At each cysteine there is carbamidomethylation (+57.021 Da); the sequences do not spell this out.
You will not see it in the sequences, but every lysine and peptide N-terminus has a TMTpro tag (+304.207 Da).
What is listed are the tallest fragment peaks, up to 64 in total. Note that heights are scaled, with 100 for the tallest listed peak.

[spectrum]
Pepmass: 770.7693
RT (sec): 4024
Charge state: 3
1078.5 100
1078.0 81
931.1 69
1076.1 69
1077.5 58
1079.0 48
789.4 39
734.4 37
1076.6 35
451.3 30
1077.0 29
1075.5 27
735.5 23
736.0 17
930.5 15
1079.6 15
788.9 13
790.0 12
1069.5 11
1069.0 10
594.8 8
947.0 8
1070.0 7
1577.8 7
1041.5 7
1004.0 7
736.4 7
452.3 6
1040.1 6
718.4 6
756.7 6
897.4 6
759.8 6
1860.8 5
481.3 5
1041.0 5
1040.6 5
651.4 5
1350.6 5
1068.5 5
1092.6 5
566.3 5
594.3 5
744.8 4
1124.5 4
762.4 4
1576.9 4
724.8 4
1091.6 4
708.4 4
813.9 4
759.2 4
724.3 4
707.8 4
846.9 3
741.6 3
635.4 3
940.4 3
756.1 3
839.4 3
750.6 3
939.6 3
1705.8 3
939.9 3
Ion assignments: 789.4: b11++; 734.4: y4; 451.3: y1; 735.5: y4 13C; 930.5: b14++; 594.8: b8++; 452.3: y1 13C; 718.4: b4; 481.3: b6++; 1040.6: b7-H2O; 566.3: y2; 1576.9: b11
Possible sequences:
* NTVVSRPELFEPADK: high, 90%
Mods: only the fixed ones | Calculated mass: 2309.2876 Da | Precursor mass error: -0.7 ppm | Matched intensity: 19% | Backbone bonds with an ion: 6 of 14

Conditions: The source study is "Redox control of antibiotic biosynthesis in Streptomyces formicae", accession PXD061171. In terms of species, the sample is from Streptomyces formicae. Conditions of this sample: material: whole-cell biomass; medium: SFM agar; time: 5 days growth. The proteins were cleaved with trypsin. Setup: Orbitrap Eclipse, CID. The fragment scans are low resolution (about ±0.5 m/z).